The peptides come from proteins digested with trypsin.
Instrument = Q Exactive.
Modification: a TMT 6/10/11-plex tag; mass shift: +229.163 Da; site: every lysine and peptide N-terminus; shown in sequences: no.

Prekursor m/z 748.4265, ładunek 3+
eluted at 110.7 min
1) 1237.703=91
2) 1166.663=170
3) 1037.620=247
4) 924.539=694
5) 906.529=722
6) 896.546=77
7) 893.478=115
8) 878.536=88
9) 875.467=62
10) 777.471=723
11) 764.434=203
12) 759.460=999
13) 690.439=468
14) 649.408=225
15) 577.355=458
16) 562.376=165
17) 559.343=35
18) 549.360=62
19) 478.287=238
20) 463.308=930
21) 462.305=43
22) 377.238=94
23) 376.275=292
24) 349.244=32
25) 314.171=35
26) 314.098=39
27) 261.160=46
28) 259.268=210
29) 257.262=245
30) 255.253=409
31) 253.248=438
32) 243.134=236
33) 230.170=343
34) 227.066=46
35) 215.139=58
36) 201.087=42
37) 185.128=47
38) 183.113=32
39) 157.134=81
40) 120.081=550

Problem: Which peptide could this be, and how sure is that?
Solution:
  FTVLSFLEALEDSVSK (0.99)

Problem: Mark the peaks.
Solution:
Imm-F: 120.081
internal AL-CO: 157.134
internal AL: 185.128
internal EA: 201.087
internal LE-CO: 215.139
tag ion: 230.170
internal LE: 243.134
internal FL: 261.160
internal LEA: 314.171
a1: 349.244
y1: 376.275
b1: 377.238
y2: 463.308
b2: 478.287
a3: 549.360
b3-H2O: 559.343
y3: 562.376
b3: 577.355
y4: 649.408
b4: 690.439
b5-H2O: 759.460
y5: 764.434
b5: 777.471
y6-H2O: 875.467
y6: 893.478
a6: 896.546
b6-H2O: 906.529
b6: 924.539
b7: 1037.620
b8: 1166.663
b9: 1237.703